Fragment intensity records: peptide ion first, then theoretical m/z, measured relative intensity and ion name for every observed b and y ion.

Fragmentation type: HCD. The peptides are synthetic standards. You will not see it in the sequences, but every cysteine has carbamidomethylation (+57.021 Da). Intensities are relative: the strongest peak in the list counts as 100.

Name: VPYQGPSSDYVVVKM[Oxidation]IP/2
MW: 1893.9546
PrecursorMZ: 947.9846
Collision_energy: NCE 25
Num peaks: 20
197.128 3 b2
360.192 1 b3
376.190 4 y3
504.285 9 y4
545.272 4 b5
603.353 5 y5
702.422 1 y6
760.393 4 b14 2+
816.389 3 b8
833.911 25 b15 2+
849.924 3 y15 2+
890.453 100 b16 2+
898.450 6 y16 2+
931.416 4 b9
1094.479 5 b10
1193.547 14 b11
1292.616 22 b12
1350.697 3 y12
1391.684 20 b13
1519.779 8 b14

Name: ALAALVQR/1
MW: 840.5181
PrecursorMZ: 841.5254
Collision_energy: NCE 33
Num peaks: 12
175.119 75 y1
185.128 10 b2
256.166 48 b3
303.178 11 y2
327.203 100 b4
402.246 10 y3
440.287 68 b5
515.330 7 y4
539.355 25 b6
586.367 4 y5
657.404 7 y6
667.414 5 b7

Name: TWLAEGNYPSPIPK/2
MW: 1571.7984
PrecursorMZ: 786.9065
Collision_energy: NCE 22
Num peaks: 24
147.113 1 y1
244.166 95 y2
288.134 100 b2
401.218 49 b3
454.302 12 y4
472.255 22 b4
541.334 5 y5
551.282 1 y10 2+
586.801 2 y11 2+
601.298 16 b5
638.387 58 y6
643.343 26 y12 2+
658.320 3 b6
736.383 6 y13 2+
772.362 5 b7
801.451 17 y7
915.493 13 y8
935.426 25 b8
972.515 62 y9
1101.557 53 y10
1119.510 4 b10
1172.595 82 y11
1285.679 79 y12
1329.647 51 b12

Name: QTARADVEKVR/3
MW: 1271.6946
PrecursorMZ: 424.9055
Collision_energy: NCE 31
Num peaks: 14
175.119 87 y1
201.645 13 y3 2+
266.166 9 y4 2+
274.187 44 y2
315.700 43 y5 2+
402.282 99 y3
486.783 7 y8 2+
522.301 76 y9 2+
528.289 16 b5
531.325 99 y4
572.825 100 y10 2+
630.393 36 y5
643.316 17 b6
816.457 4 y7

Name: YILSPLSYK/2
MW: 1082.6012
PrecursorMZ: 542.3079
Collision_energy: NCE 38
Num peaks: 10
147.113 32 y1
277.155 34 b2
304.176 7 y5 2+
310.176 24 y2
397.208 73 y3
510.292 10 y4
607.345 100 y5
694.377 51 y6
807.461 64 y7
920.545 9 y8

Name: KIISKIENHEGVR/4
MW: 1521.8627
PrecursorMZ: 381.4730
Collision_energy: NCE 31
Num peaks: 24
175.119 47 y1
242.186 6 b2
274.187 8 y2
299.159 32 y5 2+
318.498 4 y8 3+
331.209 100 y3
355.270 6 b3
356.180 25 y6 2+
361.196 4 y9 3+
390.207 10 y10 3+
420.702 38 y7 2+
427.902 17 y11 3+
442.302 9 b4
460.251 82 y4
465.597 9 y12 3+
477.244 57 y8 2+
541.291 25 y9 2+
570.397 4 b5
584.807 77 y10 2+
597.310 21 y5
641.349 17 y11 2+
711.353 25 y6
840.396 34 y7
953.480 18 y8

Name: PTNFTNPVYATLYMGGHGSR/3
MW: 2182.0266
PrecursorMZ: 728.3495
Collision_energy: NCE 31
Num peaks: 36
175.119 13 y1
199.108 18 b2
228.619 3 y4 2+
257.130 2 y5 2+
262.151 25 y2
285.641 6 y6 2+
313.151 17 b3
319.172 9 y3
351.161 7 y7 2+
432.693 15 y8 2+
456.231 8 y4
460.219 11 b4
489.235 4 y9 2+
513.253 14 y5
539.759 4 y10 2+
561.267 7 b5
570.274 81 y6
575.277 3 y11 2+
656.809 3 y12 2+
675.310 77 b6
701.315 73 y7
706.343 3 y13 2+
754.869 20 y14 2+
772.362 3 b7
811.891 7 y15 2+
862.415 6 y16 2+
864.378 100 y8
871.431 36 b8
977.462 35 y9
1034.494 3 b9
1043.494 3 y19 2+
1078.510 37 y10
1149.547 25 y11
1206.579 3 b11
1312.610 33 y12
1508.731 8 y14

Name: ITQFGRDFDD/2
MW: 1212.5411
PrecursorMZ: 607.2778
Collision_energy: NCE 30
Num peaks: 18
134.045 13 y1
215.139 40 b2
249.072 19 y2
343.198 7 b3
396.140 2 y3
490.266 3 b4
500.212 4 y8 2+
540.759 2 b9 2+
550.736 5 y9 2+
667.268 4 y5
703.389 4 b6
724.290 50 y6
818.416 5 b7
871.358 100 y7
965.484 4 b8
999.417 61 y8
1080.511 3 b9
1100.464 49 y9

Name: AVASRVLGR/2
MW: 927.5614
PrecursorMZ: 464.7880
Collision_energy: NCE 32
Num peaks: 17
171.113 78 b2
175.119 100 y1
232.140 17 y2
242.150 10 b3
300.701 5 y5 2+
329.182 3 b4
344.217 5 y6 2+
345.224 17 y3
379.735 15 y7 2+
429.269 7 y8 2+
444.293 32 y4
485.283 17 b5
584.352 10 b6
687.426 5 y6
697.436 12 b7
754.457 33 b8
758.463 8 y7

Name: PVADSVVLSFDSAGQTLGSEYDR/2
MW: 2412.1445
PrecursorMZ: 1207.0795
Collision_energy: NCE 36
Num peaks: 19
175.119 88 y1
197.128 67 b2
268.166 64 b3
383.193 100 b4
453.209 26 y3
470.225 47 b5
569.293 40 b6
668.361 12 b7
726.305 27 y6
839.389 12 y7
940.437 26 y8
1125.517 37 y10
1196.554 13 y11
1283.586 88 y12
1398.613 26 y13
1545.682 13 y14
1632.714 50 y15
1745.798 32 y16
1844.866 29 y17

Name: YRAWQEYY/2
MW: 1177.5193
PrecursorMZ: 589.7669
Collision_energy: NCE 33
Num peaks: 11
182.081 40 y1
289.148 1 b4 2+
320.172 6 b2
345.145 16 y2
353.177 5 b5 2+
391.209 4 b3
417.698 3 b6 2+
577.288 16 b4
705.347 30 b5
834.389 100 b6
997.453 19 b7